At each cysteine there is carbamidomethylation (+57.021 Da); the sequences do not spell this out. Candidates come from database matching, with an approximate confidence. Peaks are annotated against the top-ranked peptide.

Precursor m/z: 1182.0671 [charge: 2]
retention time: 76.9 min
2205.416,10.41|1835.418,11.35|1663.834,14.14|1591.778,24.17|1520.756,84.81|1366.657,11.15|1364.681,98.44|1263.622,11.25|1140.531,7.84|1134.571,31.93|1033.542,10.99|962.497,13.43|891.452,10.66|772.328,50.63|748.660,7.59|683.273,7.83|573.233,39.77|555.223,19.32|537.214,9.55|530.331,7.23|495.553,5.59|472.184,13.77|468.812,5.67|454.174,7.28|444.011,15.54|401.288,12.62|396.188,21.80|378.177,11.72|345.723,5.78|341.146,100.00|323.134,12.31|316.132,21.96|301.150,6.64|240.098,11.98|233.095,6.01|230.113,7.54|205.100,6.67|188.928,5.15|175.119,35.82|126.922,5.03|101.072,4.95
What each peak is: 175.119 [y1 +R] | 401.288 [y3 +II] | 530.331 [y4 +E] | 891.452 [y7 +TME] | 962.497 [y8 +A] | 1033.542 [y9 +A] | 1134.571 [y10 +T] | 1263.622 [y11 +E] | 1364.681 [y12 +T] | 1520.756 [y14 +GV] | 1591.778 [y15 +A] | 240.098 [b2 +(-17.03)-QQ] | 341.146 [b3 +T] | 472.184 [b4 +M] | 573.233 [b5 +T] | 772.328 [b7 +QA] | 323.134 [b3-H2O] | 454.174 [b4-H2O] | 555.223 [b5-H2O] | 683.273 [b6-H2O] | 205.100 [internal-TM-CO] | 230.113 [internal-QT] | 233.095 [internal-TM] | 301.150 [internal-TQA] | 101.072 [imm(Q)]
Best match: (-17.03)-QQTMTQAAGVTETAATMEEIIR (confidence 99%)
Modifications: cyclisation to pyroglutamate on the N-terminus; Monoisotopic mass: 2362.1145 Da; Mass error: +2.2 ppm; Intensity explained: 79%; Backbone bonds with an ion: 15 of 21; Observed mass: 2362.120 Da; Order not fixed by the main ion series: Q1-Q2, Q6-A7, G9-V10, T16-E18

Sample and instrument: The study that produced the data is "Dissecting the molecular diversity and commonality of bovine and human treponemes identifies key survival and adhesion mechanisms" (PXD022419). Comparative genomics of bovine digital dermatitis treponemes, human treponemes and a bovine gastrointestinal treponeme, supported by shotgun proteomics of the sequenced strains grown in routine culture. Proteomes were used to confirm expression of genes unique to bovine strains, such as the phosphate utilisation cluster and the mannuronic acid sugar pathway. Sample details: material: cell pellet. The proteins underwent trypsin digestion. Instrument used: Q Exactive.